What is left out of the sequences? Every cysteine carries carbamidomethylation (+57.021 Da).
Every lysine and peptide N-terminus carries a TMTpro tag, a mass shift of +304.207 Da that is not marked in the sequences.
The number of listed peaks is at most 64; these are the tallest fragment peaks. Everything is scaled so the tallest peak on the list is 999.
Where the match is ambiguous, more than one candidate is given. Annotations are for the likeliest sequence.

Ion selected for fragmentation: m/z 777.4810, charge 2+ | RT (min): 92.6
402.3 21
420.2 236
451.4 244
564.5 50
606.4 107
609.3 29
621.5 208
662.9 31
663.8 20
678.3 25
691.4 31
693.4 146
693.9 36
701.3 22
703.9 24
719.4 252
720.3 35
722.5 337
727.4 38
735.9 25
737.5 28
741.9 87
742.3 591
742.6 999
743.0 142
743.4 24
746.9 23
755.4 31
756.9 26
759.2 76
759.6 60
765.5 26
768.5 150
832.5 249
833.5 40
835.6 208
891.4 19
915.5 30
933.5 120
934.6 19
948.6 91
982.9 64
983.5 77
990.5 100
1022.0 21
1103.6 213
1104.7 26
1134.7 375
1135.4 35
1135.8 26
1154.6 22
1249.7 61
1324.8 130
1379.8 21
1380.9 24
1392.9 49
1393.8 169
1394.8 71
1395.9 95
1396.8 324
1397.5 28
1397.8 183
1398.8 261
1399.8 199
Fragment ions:
451.4	y1 +K
564.5	y2 +L
621.5	y3 +G
722.5	y4 +T
835.6	y5 +L
948.6	y6 +L
1134.7	y7 +W
420.2	b1 +D
606.4	b2 +W
719.4	b3 +L
832.5	b4 +L
933.5	b5 +T
990.5	b6 +G
1103.6	b7 +L
915.5	b5-H2O
691.4	a3
768.5	p-H2O++
720.3	b3 isotope
833.5	b4 isotope
934.6	b5 isotope
1104.7	b7 isotope
Ranking: {"DWLLTGLK": "99%"}
Precursor error: +0.0 ppm
Intensity explained: 41%
Cleavages seen: 7 of 7
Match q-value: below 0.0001
Protein's organism: Streptomyces formicae
Residues the ladder does not order: none

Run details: The sample material stems from Streptomyces formicae. Sample conditions: material: whole-cell biomass; medium: SFM agar; time: 5 days growth. The peptides result from digestion with trypsin. Acquisition details: instrument Orbitrap Eclipse, fragmentation CID. The fragment scans are low resolution (about ±0.5 m/z).